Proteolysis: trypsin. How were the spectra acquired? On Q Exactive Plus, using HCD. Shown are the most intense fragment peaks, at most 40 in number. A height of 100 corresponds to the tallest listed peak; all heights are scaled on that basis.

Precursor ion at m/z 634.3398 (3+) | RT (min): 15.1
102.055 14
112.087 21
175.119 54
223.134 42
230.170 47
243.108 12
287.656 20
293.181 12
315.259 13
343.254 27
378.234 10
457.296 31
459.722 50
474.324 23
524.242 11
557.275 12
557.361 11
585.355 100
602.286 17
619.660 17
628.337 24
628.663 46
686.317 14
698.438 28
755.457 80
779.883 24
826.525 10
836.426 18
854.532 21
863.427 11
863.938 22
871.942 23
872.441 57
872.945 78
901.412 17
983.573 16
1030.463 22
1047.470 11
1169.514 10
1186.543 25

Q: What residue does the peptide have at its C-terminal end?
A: The residue is arginine (R).

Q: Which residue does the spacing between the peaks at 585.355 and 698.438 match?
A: The distance between the peaks is 113.083, which fits the residue mass of leucine or isoleucine (L/I), 113.084.

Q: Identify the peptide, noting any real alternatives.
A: [TMT6plex]-LNQIGVENTEENRR (prob. 0.99)

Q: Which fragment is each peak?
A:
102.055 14 imm. E
112.087 21 imm. R-NH3
175.119 54 y1
223.134 42 y3^2
230.170 47 intact tag
243.108 12 int. NQ
287.656 20 y4^2
293.181 12 none
315.259 13 a1
343.254 27 b1
378.234 10 none
457.296 31 b2
459.722 50 y7^2
474.324 23 none
524.242 11 y8^2
557.275 12 y4-NH3
557.361 11 a3
585.355 100 b3
602.286 17 y10^2
619.660 17 none
628.337 24 precursor-H2O^3
628.663 46 precursor-NH3^3
686.317 14 y5-NH3
698.438 28 b4
755.457 80 b5
779.883 24 y13^2
826.525 10 none
836.426 18 none
854.532 21 b6
863.427 11 none
863.938 22 b13^2
871.942 23 none
872.441 57 none
872.945 78 none
901.412 17 y7-NH3
983.573 16 b7
1030.463 22 y8-NH3
1047.470 11 y8
1169.514 10 none
1186.543 25 y10-NH3

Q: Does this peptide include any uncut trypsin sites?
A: 1 altogether: after R13.

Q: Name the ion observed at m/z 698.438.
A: The ion observed at m/z 698.438 is b4. It represents the first 4 residues (LNQI), charge 1+.